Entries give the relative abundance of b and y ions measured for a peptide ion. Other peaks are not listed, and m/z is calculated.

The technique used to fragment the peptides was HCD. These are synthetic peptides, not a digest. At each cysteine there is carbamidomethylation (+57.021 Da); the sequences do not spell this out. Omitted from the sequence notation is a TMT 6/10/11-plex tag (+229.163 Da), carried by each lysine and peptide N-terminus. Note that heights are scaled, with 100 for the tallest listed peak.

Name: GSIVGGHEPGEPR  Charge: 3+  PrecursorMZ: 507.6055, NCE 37
175.119 24 "y1"
272.172 66 "y2"
278.148 5 "y5++"
374.224 10 "b2"
401.214 2 "y3"
419.243 30 "b7++"
458.236 7 "y4"
483.764 19 "b8++"
487.308 28 "b3"
532.290 3 "b9++"
555.289 100 "y5"
586.376 15 "b4"
643.398 20 "b5"
684.331 19 "y6"
700.419 81 "b6"
821.390 3 "y7"
837.478 4 "b7"
935.433 7 "y9"
966.521 3 "b8"

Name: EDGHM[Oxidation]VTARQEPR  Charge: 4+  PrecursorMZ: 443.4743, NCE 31
175.119 17 "y1"
272.172 100 "y2"
334.664 60 "b4++"
359.213 10 "b1"
378.709 14 "y6++"
401.214 5 "y3"
408.181 16 "b5++"
414.212 10 "y10+++"
414.875 5 "b9+++"
429.233 24 "y7++"
433.219 19 "y11+++"
457.716 3 "b6++"
474.240 78 "b2"
478.767 67 "y8++"
500.575 6 "b11+++"
529.273 10 "y4"
531.261 97 "b3"
552.285 35 "y9++"
668.320 14 "b4"
685.374 13 "y5"

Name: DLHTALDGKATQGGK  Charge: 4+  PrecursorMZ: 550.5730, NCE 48
298.174 41 "b3++"
345.197 100 "b1"
348.698 20 "b4++"
376.276 10 "y1"
384.216 4 "b5++"
433.297 8 "y2"
458.281 74 "b2"
490.319 20 "y3"
595.340 10 "b3"
602.874 5 "y8++"
618.377 6 "y4"
660.388 2 "y9++"
696.388 2 "b4"
719.425 4 "y5"
767.425 1 "b5"
790.462 3 "y6"
791.454 1 "b11++"

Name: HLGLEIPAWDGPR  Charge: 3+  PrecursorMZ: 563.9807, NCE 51
175.119 29 "y1"
184.118 4 "b1++"
240.660 6 "b2++"
269.171 21 "b3++"
272.172 6 "y2"
325.713 1 "b4++"
329.193 86 "y3"
367.229 100 "b1"
444.220 4 "y4"
480.313 24 "b2"
537.335 77 "b3"
630.299 6 "y5"
650.419 19 "b4"
701.337 8 "y6"
779.461 9 "b5"
798.389 10 "y7"

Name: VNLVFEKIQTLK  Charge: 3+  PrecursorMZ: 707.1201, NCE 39
329.239 81 "b1"
376.276 92 "y1"
443.282 100 "b2"
489.360 46 "y2"
556.366 96 "b3"
590.407 65 "y3"
594.908 38 "y6++"
644.905 73 "b7++"
655.434 92 "b4"
659.429 15 "y7++"
718.466 69 "y4"
732.963 42 "y8++"
765.476 38 "b9++"
782.497 35 "y9++"
802.502 42 "b5"
816.000 27 "b10++"
831.550 54 "y5"
839.039 19 "y10++"
872.542 12 "b11++"
896.061 46 "y11++"
931.545 50 "b6"
1188.808 8 "y6"
1288.803 8 "b7"
1317.851 8 "y7"
1464.919 15 "y8"
1563.987 4 "y9"

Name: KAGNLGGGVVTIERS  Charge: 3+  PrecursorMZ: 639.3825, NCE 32
106.050 1 "y1"
262.151 39 "y2"
294.218 14 "b1++"
329.736 13 "b2++"
358.247 19 "b3++"
391.194 6 "y3"
415.268 89 "b4++"
471.810 61 "b5++"
500.321 43 "b6++"
504.278 9 "y4"
528.832 25 "b7++"
557.343 70 "b8++"
587.428 6 "b1"
605.325 29 "y5"
606.877 100 "b9++"
656.411 62 "b10++"
658.465 2 "b2"
704.394 29 "y6"
706.935 42 "b11++"
715.487 3 "b3"
763.477 4 "b12++"
803.462 6 "y7"
827.998 17 "b13++"
829.530 6 "b4"
860.484 8 "y8"
917.505 17 "y9"
974.527 43 "y10"
1087.611 9 "y11"
1201.654 3 "y12"
1212.746 2 "b9"
1258.675 4 "y13"
1329.712 5 "y14"

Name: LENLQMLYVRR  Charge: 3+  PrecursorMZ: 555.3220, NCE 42
166.114 1 "y2++"
175.119 65 "y1"
215.648 1 "y3++"
331.220 3 "y2"
343.254 25 "b1"
353.722 4 "y5++"
419.242 8 "y6++"
430.288 4 "y3"
472.297 43 "b2"
483.271 2 "y7++"
539.813 4 "y8++"
586.340 100 "b3"
593.352 9 "y4"
596.835 5 "y9++"
661.356 4 "y10++"
699.424 25 "b4"
706.436 6 "y5"
827.482 19 "b5"
837.476 5 "y6"
958.523 5 "b6"
965.535 2 "y7"
1071.607 2 "b7"

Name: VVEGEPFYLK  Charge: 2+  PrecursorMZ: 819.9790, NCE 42
329.239 100 "b1"
376.276 61 "y1"
428.307 38 "b2"
489.360 29 "y2"
557.350 28 "b3"
614.371 22 "b4"
652.423 19 "y3"
743.414 36 "b5"
799.492 5 "y4"
840.466 5 "b6"
896.544 25 "y5"
987.535 7 "b7"
1082.608 4 "y7"
1150.598 4 "b8"
1211.651 2 "y8"
1263.682 1 "b9"
1310.719 2 "y9"

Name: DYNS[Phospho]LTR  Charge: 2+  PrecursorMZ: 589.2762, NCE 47
175.119 100 "y1"
276.167 16 "y2"
345.197 77 "b1"
389.251 7 "y3"
508.260 37 "b2"
622.303 41 "b3"

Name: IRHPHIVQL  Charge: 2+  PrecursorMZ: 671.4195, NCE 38
260.160 5 "y2"
343.254 3 "b1"
359.229 2 "y3"
367.237 6 "b4++"
435.767 100 "b5++"
492.309 70 "b6++"
541.843 48 "b7++"
605.872 29 "b8++"
609.372 2 "y5"
636.414 12 "b3"
706.425 4 "y6"
733.467 2 "b4"
870.526 12 "b5"
983.610 5 "b6"
999.585 3 "y8"
1082.678 3 "b7"